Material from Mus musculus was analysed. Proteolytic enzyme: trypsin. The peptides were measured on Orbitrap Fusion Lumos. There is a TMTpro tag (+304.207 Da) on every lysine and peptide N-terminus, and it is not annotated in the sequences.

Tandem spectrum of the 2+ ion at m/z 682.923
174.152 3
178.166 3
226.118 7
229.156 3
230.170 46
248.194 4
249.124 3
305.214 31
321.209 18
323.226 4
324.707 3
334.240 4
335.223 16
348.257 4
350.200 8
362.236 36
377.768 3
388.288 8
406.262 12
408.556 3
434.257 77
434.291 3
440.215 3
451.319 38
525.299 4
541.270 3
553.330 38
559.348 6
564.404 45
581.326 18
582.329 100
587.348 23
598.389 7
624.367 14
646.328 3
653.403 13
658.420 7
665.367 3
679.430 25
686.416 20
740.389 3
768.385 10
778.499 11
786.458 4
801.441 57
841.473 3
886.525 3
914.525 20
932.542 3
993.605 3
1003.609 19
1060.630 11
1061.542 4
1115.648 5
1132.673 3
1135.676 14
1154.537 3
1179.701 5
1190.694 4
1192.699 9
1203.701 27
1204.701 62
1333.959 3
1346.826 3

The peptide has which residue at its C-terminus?
Residue: lysine (K).

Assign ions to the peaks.
451.32 y1; 564.40 y2; 679.43 y3; 778.50 y4; 1003.61 y6; 362.24 b1; 587.35 b3; 686.42 b4; 801.44 b5; 914.53 b6; 434.29 y1-NH3; 334.24 a1; 559.35 a3; 658.42 a4; 886.53 a6; 440.22 internal PQVD; 305.21 intact tag

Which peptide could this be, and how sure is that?
GPQVDIK
Conf.: 0.95

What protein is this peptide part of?
AHNAK nucleoprotein (Ahnak, E9Q616), residues 1924 to 1930.